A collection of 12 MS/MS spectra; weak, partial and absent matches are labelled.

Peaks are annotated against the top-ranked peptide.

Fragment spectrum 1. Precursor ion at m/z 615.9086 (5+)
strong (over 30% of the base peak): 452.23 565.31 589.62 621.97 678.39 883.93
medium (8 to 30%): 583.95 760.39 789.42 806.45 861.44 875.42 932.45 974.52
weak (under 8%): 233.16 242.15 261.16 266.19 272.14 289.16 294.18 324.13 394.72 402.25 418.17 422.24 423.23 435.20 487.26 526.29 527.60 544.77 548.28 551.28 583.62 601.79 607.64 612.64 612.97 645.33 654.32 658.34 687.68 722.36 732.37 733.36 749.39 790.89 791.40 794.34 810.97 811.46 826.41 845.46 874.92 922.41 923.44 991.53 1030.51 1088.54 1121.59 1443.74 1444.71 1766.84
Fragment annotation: no ion series assigned
Possible sequences: unassigned
Precursor neutral mass: 3074.507 Da

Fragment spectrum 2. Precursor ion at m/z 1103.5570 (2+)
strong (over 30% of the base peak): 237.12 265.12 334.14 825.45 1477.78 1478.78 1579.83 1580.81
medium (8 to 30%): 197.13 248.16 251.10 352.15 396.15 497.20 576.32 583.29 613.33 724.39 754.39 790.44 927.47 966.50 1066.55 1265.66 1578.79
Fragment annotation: 248.16 = y2; 724.39 = y6; 966.50 = y7; 1265.66 = y9; 1477.78 = y11; 1578.79 = y12; 265.12 = b2; 352.15 = b3; 334.14 = b3-H2O; 497.20 = b4-H2O; 237.12 = a2; 251.10 = internal YS; 1478.78 = y11+i
Possible sequences:
1) TYSYLTPDLWK[+114.0317]ETVFTK | 80%
2) something else | 20%
Precursor neutral mass: 2205.099 Da

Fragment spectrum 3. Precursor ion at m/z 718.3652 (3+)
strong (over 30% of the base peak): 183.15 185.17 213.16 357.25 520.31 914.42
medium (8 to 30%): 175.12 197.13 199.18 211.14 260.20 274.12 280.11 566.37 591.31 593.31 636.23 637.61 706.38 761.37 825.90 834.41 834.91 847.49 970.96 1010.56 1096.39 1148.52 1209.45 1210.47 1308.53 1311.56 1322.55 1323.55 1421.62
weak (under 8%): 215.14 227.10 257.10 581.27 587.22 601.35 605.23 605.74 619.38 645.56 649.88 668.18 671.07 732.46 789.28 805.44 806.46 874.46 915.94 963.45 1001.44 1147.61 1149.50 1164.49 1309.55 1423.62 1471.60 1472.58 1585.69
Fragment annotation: 260.20 = y2; 357.25 = y3; 520.31 = y4; 619.38 = y5; 732.46 = y6; 847.49 = y7; 1010.56 = y8; 1147.61 = y9; 834.41 = y14^2; 914.42 = y15^2; 970.96 = y16^2; 213.16 = b2; 1421.62 = b12; 825.90 = y14-NH3^2; 185.17 = a2; 183.15 = internal PI-CO; 211.14 = internal PI; 274.12 = internal LC[+57.0215]; 834.91 = y14^2+i
Possible sequences:
1) VLLC[+57.0215]FSN[+0.9840]GNHYDIVYPIK | 98%
Precursor neutral mass: 2152.074 Da

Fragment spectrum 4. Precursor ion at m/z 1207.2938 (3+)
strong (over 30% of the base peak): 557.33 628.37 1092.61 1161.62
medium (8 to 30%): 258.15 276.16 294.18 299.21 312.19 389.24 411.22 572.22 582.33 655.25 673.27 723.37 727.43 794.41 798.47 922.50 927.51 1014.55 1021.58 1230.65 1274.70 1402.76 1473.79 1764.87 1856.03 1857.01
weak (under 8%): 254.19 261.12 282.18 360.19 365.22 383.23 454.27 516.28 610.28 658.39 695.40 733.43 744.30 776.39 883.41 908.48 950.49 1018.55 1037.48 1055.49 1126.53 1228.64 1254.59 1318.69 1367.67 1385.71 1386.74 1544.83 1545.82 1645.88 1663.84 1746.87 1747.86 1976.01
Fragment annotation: 276.16 = y2; 389.24 = y3; 557.33 = y5; 628.37 = y6; 727.43 = y7; 798.47 = y8; 927.51 = y9; 1014.55 = y10; 1161.62 = y11; 1274.70 = y12; 1402.76 = y13; 1473.79 = y14; 1544.83 = y15; 1645.88 = y16; 1856.03 = y18; 299.21 = b2; 658.39 = b5; 908.48 = b7; 1021.58 = b8; 1092.61 = b9; 1318.69 = b11; 1663.84 = b14; 1764.87 = b15; 258.15 = y2-H2O; 282.18 = b2-NH3; 1746.87 = b15-H2O; 261.12 = internal PY; 294.18 = internal TPL-H2O; 312.19 = internal TPL; 360.19 = internal PYV; 383.23 = internal PLTA; 411.22 = internal LAPE; 454.27 = internal PLTAA; 572.22 = internal PESEE; 582.33 = internal PLTAAQ; 610.28 = internal PYVSY; 673.27 = internal PESEET; 723.37 = internal PYVSYL; 1747.86 = b15-H2O+i
Possible sequences:
1) LK[+57.0215]PYVSYLAPESEETPLTAAQLFSEAVAPAIEK | 45%
2) [+57.0215]-LKPYVSYLAPESEETPLTAAQLFSEAVAPAIEK | 25%
3) something else | 30%
Same sequence; the site is what is uncertain.
Precursor neutral mass: 3618.860 Da

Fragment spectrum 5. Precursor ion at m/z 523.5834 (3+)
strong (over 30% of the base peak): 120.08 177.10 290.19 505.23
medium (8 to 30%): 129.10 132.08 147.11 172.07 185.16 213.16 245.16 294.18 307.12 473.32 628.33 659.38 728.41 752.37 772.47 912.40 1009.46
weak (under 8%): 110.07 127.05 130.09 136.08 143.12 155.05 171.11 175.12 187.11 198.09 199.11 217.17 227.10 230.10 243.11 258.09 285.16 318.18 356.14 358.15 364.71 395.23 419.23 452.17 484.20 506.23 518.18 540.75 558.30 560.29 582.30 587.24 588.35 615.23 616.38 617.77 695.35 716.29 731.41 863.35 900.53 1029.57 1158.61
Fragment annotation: 147.11 = y1; 294.18 = y2; 395.23 = y3; 558.30 = y4; 695.35 = y5; 752.37 = y6; 912.40 = y7; 1009.46 = y8; 505.23 = y8^2; 540.75 = y9^2; 318.18 = b2; 560.29 = b5; 506.23 = b9^2; 129.10 = y1-H2O; 130.09 = y1-NH3; 617.77 = y11-NH3^2; 177.10 = a1; 290.19 = a2; 143.12 = internal LG-CO; 171.11 = internal LG; 172.07 = internal GN; 230.10 = internal PC[+57.0215]-CO; 243.11 = internal GNA; 258.09 = internal PC[+57.0215]; 285.16 = internal LGN; 358.15 = internal GHY; 452.17 = internal PC[+57.0215]GH; 518.18 = internal C[+57.0215]GHY; 615.23 = internal PC[+57.0215]GHY; 716.29 = internal PC[+57.0215]GHYT; 110.07 = immonium H; 120.08 = immonium F; 136.08 = immonium Y
Possible sequences:
1) [+57.0215]-FLGNAPC[+57.0215]GHYTFK | 70%
2) something else | 30%
Precursor neutral mass: 1567.728 Da

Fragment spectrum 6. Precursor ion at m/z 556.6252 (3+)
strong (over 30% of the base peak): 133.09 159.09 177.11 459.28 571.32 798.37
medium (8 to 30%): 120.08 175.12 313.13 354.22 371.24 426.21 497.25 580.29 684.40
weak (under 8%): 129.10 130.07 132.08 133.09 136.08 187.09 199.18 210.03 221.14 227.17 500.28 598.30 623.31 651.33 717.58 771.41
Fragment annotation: 175.12 = y1; 371.24 = y3; 500.28 = y4; 571.32 = y5; 684.40 = y6; 313.13 = b2; 426.21 = b3; 497.25 = b4; 598.30 = b5; 798.37 = b7; 354.22 = y3-NH3; 580.29 = b5-H2O; 651.33 = b6-H2O; 120.08 = immonium F; 159.09 = immonium W
Possible sequences:
1) [+27.9949]-FHLATAEWIAEPVR | 85%
2) something else | 15%
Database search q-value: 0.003 | Precursor neutral mass: 1666.854 Da

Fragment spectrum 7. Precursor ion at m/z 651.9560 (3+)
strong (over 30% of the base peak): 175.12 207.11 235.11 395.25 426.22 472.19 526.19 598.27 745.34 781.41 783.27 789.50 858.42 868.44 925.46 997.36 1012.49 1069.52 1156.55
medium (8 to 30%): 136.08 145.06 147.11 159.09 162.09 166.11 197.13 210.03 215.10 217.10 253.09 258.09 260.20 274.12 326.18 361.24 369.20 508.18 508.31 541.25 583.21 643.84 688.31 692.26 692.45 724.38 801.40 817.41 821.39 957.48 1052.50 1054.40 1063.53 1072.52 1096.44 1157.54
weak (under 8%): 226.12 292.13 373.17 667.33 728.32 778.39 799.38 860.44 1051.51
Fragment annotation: 175.12 = y1; 369.20 = y2; 426.22 = y3; 541.25 = y4; 598.27 = y5; 745.34 = y6; 373.17 = y6^2; 858.42 = y7; 957.48 = y8; 1072.52 = y9; 253.09 = b2; 526.19 = b5; 783.27 = b7; 997.36 = b9; 1096.44 = b10; 508.18 = b5-H2O; 472.19 = internal PC[+57.0215]VD
Possible sequences:
1) HDGSEPC[+57.0215]VDVLFGDGH[+57.0215]R | 85%
2) something else | 15%
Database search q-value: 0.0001 | Precursor neutral mass: 1952.846 Da

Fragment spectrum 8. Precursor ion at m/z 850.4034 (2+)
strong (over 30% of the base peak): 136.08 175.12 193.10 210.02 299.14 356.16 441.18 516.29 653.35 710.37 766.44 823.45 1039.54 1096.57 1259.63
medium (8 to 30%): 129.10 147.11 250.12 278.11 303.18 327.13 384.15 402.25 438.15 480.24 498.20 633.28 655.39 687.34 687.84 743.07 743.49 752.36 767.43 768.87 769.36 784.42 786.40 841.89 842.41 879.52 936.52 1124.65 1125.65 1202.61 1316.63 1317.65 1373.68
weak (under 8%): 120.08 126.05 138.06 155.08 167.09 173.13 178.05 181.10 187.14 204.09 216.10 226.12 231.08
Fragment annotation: 175.12 = y1; 303.18 = y2; 402.25 = y3; 516.29 = y4; 710.37 = y5; 823.45 = y6; 1096.57 = y8; 1259.63 = y9; 1373.68 = y10; 687.34 = y10^2; 768.87 = y11^2; 327.13 = b2; 441.18 = b3; 299.14 = a2; 841.89 = parent-NH3^2; 250.12 = internal YN-CO; 278.11 = internal YN; 438.15 = internal NYC[+57.0215]; 136.08 = immonium Y; 687.84 = y10^2+i
Possible sequences:
1) YYNYC[+57.0215]LIH[+57.0215]NVQR | 70%
2) something else | 30%
Precursor neutral mass: 1698.792 Da

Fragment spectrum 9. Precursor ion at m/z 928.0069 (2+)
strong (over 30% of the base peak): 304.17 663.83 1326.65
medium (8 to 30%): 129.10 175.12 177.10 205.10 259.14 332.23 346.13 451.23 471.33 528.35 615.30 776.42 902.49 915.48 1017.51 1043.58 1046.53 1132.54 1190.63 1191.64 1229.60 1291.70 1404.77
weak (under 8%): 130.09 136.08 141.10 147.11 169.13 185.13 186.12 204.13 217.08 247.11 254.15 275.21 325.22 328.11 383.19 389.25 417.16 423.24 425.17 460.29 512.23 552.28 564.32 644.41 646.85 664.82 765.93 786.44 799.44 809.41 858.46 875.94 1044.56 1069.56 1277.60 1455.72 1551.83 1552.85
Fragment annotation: 147.11 = y1; 332.23 = y2; 528.35 = y4; 786.44 = y6; 915.48 = y7; 1043.58 = y8; 1190.63 = y9; 1291.70 = y10; 1404.77 = y11; 1551.83 = y12; 776.42 = y12^2; 205.10 = b2; 304.17 = b3; 451.23 = b4; 564.32 = b5; 1069.56 = b9; 129.10 = y1-H2O; 130.09 = y1-NH3; 177.10 = a2; 423.24 = a4; 1191.64 = y9+i
Possible sequences:
1) GFVFITFKEEEPVK[+57.0215]K | 50%
2) GFVFITFKEEE[+57.0215]PVKK | 10%
3) GFVFITFKEE[+57.0215]EPVKK | 10%
4) something else | 30%
Same sequence; the site is what is uncertain.
Precursor neutral mass: 1853.999 Da

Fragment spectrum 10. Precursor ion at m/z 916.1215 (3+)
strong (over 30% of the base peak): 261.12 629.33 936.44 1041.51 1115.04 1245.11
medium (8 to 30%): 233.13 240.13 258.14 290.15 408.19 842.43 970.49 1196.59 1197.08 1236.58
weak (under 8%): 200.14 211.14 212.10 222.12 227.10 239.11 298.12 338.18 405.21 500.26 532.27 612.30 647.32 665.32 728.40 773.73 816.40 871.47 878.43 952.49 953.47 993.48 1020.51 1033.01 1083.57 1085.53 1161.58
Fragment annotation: 290.15 = y2; 532.27 = y4; 629.33 = y5; 728.40 = y6; 842.43 = y7; 970.49 = y8; 1083.57 = y9; 936.44 = y15^2; 1041.51 = y17^2; 1115.04 = y18^2; 1196.59 = y19^2; 1245.11 = y20^2; 258.14 = b2; 665.32 = b5; 612.30 = y5-NH3; 952.49 = y8-H2O; 953.47 = y8-NH3; 1033.01 = y17-NH3^2; 1236.58 = y20-NH3^2; 240.13 = b2-H2O; 500.26 = b4-H2O; 647.32 = b5-H2O; 211.14 = internal PI; 233.13 = internal PY-CO; 261.12 = internal PY; 408.19 = internal PYF; 1197.08 = y19^2+i
Possible sequences:
1) EKPYFPIPEEYTFIQNVPLEDR and a sodium ion in place of a proton (+21.982 Da), position not fixed by the fragments | 90%
Precursor neutral mass: 2745.343 Da

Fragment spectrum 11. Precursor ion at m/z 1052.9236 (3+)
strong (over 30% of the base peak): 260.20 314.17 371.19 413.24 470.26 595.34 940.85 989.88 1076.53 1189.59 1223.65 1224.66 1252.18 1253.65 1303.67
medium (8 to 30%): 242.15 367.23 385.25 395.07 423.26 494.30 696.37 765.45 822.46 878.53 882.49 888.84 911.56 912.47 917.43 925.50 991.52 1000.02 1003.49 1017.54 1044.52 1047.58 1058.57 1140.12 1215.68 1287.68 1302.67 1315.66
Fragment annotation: 260.20 = y2; 423.26 = y3; 494.30 = y4; 595.34 = y5; 765.45 = y7; 878.53 = y8; 1223.65 = y21^2; 242.15 = b2; 371.19 = b3; 470.26 = b4; 1140.12 = b19^2; 385.25 = internal LAVT
Possible sequences:
1) [+57.0215]-ALEVIKPAHILQEKEEQHQLAVTAYLK | 30%
2) something else | 70%
Precursor neutral mass: 3155.749 Da

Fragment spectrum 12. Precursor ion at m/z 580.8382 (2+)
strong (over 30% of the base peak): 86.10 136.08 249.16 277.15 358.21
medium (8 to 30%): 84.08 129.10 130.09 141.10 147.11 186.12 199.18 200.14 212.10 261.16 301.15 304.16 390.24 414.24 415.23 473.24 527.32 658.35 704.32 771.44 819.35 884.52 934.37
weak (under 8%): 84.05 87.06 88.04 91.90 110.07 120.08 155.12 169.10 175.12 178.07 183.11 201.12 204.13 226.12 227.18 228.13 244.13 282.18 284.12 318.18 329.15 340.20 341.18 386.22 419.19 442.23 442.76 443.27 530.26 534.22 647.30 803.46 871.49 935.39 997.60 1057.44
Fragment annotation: 147.11 = y1; 261.16 = y2; 358.21 = y3; 473.24 = y4; 658.35 = y5; 771.44 = y6; 386.22 = y6^2; 884.52 = y7; 442.76 = y7^2; 997.60 = y8; 277.15 = b2; 390.24 = b3; 803.46 = b6; 129.10 = y1-H2O; 130.09 = y1-NH3; 244.13 = y2-NH3; 340.20 = y3-H2O; 341.18 = y3-NH3; 249.16 = a2; 199.18 = internal LI-CO; 212.10 = internal PN; 227.18 = internal LI; 301.15 = internal K[+57.0215]D; 414.24 = internal LK[+57.0215]D; 527.32 = internal ILK[+57.0215]D; 84.08 = immonium K-NH3; 86.10 = immonium L/I; 87.06 = immonium N; 88.04 = immonium D; 136.08 = immonium Y; 443.27 = y7^2+i
Possible sequences:
1) YLILK[+57.0215]DPNK | 60%
2) YLILKD[+57.0215]PNK | 15%
3) something else | 25%
Same sequence; the site is what is uncertain.
Precursor neutral mass: 1159.662 Da

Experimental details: organism=Homo sapiens. The sample: strain: HEK293T; material: cells; treatment: paclitaxel (mitotic arrest); time: mitosis; medium: DMEM with 10% fetal bovine serum; extract: anti-FLAG immunoprecipitation, in-gel digest. Proteolysis was carried out with trypsin. The instrument was Q Exactive HF, and the fragmentation method was HCD.